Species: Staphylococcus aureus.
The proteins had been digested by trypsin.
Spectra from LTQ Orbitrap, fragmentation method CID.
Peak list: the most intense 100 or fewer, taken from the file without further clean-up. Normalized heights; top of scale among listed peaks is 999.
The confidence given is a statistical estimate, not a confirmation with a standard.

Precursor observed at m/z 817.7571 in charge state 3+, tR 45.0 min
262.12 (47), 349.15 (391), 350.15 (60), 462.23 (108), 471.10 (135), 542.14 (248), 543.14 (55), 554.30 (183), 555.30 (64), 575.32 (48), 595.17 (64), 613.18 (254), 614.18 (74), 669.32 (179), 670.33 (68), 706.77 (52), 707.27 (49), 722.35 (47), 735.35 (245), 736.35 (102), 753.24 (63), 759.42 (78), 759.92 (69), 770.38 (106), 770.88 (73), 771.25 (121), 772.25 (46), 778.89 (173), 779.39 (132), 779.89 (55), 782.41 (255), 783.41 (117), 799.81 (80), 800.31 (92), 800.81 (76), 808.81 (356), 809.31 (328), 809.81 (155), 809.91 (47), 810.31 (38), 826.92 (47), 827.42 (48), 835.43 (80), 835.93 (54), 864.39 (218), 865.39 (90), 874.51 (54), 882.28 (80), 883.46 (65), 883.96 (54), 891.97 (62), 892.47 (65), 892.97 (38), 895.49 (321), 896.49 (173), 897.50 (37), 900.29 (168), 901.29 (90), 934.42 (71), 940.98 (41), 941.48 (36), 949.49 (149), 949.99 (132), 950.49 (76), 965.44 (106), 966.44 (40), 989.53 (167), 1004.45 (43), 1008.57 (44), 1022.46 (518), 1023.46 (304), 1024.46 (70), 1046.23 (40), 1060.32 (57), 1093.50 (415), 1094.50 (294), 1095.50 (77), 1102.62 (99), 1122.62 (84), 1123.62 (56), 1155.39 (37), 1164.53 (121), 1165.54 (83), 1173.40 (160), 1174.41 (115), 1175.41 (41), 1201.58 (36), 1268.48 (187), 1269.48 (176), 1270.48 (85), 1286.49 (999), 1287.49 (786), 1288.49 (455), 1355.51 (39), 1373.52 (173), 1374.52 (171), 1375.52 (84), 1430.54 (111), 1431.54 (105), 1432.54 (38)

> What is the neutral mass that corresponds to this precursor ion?
2450.249 Da [(m/z − 1.00728) × 3].

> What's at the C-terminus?
K, lysine.

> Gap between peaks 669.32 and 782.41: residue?
Observed 113.09, residue mass 113.08, matched to leucine or isoleucine (L/I).

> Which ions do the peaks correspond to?
554.30 y4+ | 669.32 y5+ +D | 782.41 y6+ +L | 895.49 y7+ +L | 1008.57 y8+ +L | 1122.62 y9+ +N | 759.42 y13++ | 934.42 b8+ | 1201.58 b11+ +PGL | 722.35 b13++ +QN | 778.89 b14++ +L | 835.43 b15++ +L | 891.97 b16++ +L | 949.49 b17++ +D | 770.38 b14-NH3++ | 826.92 b15-NH3++ | 883.46 b16-NH3++ | 940.98 b17-NH3++ | 555.30 y4+ isotope | 670.33 y5+ isotope | 759.92 y13++ isotope | 770.88 b14-NH3++ isotope | 779.39 b14++ isotope | 779.89 b14++ 2nd isotope | 783.41 y6+ isotope | 827.42 b15-NH3++ isotope | 835.93 b15++ isotope | 883.96 b16-NH3++ isotope | 892.47 b16++ isotope | 892.97 b16++ 2nd isotope | 896.49 y7+ isotope | 897.50 y7+ 2nd isotope | 941.48 b17-NH3++ isotope | 949.99 b17++ isotope | 950.49 b17++ 2nd isotope | 1123.62 y9+ isotope

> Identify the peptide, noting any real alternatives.
IKDAYDNNPGLQNLLLDPYFK, very high

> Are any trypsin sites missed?
The missed-cleavage count is 1, with no cut after K2.